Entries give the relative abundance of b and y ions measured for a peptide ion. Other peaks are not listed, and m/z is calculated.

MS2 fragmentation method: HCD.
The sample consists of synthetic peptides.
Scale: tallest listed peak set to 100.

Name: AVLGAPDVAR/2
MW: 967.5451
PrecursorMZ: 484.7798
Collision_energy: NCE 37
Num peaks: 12
171.113 72 b2
175.119 33 y1
246.156 4 y2
279.156 26 y5++
314.674 2 y6++
341.218 4 b4
345.224 44 y3
460.251 10 y4
557.304 63 y5
628.341 13 y6
685.363 100 y7
798.447 63 y8

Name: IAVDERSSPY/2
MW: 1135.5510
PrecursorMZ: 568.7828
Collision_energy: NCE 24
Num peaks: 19
182.081 9 y1
185.128 87 b2
279.134 100 y2
284.197 14 b3
366.166 5 y3
399.224 6 b4
429.719 4 b8++
476.722 37 y8++
478.246 6 b9++
512.241 5 y9++
528.266 1 b5
609.299 5 y5
684.367 4 b6
738.342 17 y6
771.400 4 b7
853.369 58 y7
858.432 57 b8
952.437 79 y8
1023.474 23 y9

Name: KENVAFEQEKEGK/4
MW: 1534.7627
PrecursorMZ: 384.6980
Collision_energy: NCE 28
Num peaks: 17
147.113 10 y1
204.134 21 y2
258.145 12 b2
271.650 1 b5++
332.166 7 y8+++
333.177 11 y3
359.690 6 y6++
372.188 53 b3
424.211 18 y7++
461.272 14 y4
471.256 94 b4
497.746 100 y8++
533.264 20 y9++
542.293 7 b5
590.314 18 y5
718.373 30 y6
847.416 19 y7

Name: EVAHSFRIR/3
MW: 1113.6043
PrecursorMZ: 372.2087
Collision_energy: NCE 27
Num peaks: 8
175.119 6 y1
229.118 2 b2
288.203 2 y2
339.706 46 y5++
408.235 41 y6++
443.754 100 y7++
493.288 10 y8++
678.405 3 y5

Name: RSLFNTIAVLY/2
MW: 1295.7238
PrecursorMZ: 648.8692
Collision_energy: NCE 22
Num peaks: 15
182.081 13 y1
295.165 55 y2
360.195 1 b6++
394.234 5 y3
416.737 11 b7++
452.256 65 b8++
465.271 4 y4
501.790 96 b9++
558.332 30 b10++
618.336 1 b5
719.383 4 b6
832.468 13 b7
903.505 45 b8
1002.573 100 b9
1115.657 13 b10

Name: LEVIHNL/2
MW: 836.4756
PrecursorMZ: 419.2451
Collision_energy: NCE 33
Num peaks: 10
132.102 30 y1
243.134 70 b2
246.145 10 y2
353.698 5 b6++
383.204 100 y3
496.288 23 y4
592.345 5 b5
595.356 24 y5
706.388 11 b6
724.399 22 y6

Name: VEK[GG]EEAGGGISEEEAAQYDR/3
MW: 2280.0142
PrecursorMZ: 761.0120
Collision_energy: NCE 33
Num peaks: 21
175.119 53 y1
229.118 21 b2
290.146 15 y2
429.204 6 b7++
453.209 48 y3
471.256 10 b3
486.225 7 b9++
581.268 46 y4
586.283 5 b11++
652.305 76 y5
723.342 100 y6
729.341 17 b5
800.378 14 b6
852.385 78 y7
857.400 9 b7
914.421 12 b8
971.443 39 b9
981.427 68 y8
1084.527 13 b10
1110.470 34 y9
1197.502 84 y10

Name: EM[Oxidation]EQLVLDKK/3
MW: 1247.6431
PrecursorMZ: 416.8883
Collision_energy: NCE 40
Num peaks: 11
147.113 37 y1
252.163 1 y4++
275.208 100 y2
277.085 26 b2
390.235 42 y3
406.128 13 b3
503.319 56 y4
534.186 10 b4
602.387 16 y5
647.271 2 b5
715.471 4 y6

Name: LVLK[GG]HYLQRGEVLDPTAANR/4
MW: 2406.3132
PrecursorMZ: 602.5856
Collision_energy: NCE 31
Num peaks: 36
175.119 6 y1
213.160 17 b2
216.122 2 y4++
289.162 4 y2
315.172 60 y6++
326.244 1 b3
360.199 27 y3
372.685 3 y7++
431.236 66 y4
484.609 2 b11+++
517.632 3 b12+++
532.284 42 y5
568.382 4 b4
593.669 14 b14+++
613.987 2 y16+++
629.337 54 y6
633.378 3 b9++
683.381 1 b17+++
694.699 4 y17+++
705.441 4 b5
713.873 2 y13++
726.410 48 b11++
732.394 14 y18+++
744.363 8 y7
765.417 8 y19+++
770.416 3 y14++
775.944 47 b12++
832.486 18 b13++
851.947 3 y15++
868.504 2 b6
889.999 100 b14++
920.477 6 y16++
938.526 1 b15++
981.588 2 b7
989.049 1 b16++
1109.647 1 b8

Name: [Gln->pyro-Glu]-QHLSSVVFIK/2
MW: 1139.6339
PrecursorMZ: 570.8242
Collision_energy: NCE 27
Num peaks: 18
147.113 21 y1
249.098 100 b2
260.197 14 y2
362.182 44 b3
407.265 22 y3
441.229 1 b8++
449.214 18 b4
506.334 12 y4
515.308 3 y9++
536.246 6 b5
605.402 9 y5
635.315 9 b6
692.434 24 y6
734.383 24 b7
779.466 74 y7
881.452 15 b8
892.550 43 y8
994.536 5 b9

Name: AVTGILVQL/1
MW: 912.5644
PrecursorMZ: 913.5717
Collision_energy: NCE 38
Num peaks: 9
132.102 4 y1
171.113 38 b2
260.160 10 y2
272.160 100 b3
329.182 60 b4
359.229 2 y3
442.266 53 b5
555.350 14 b6
654.419 2 b7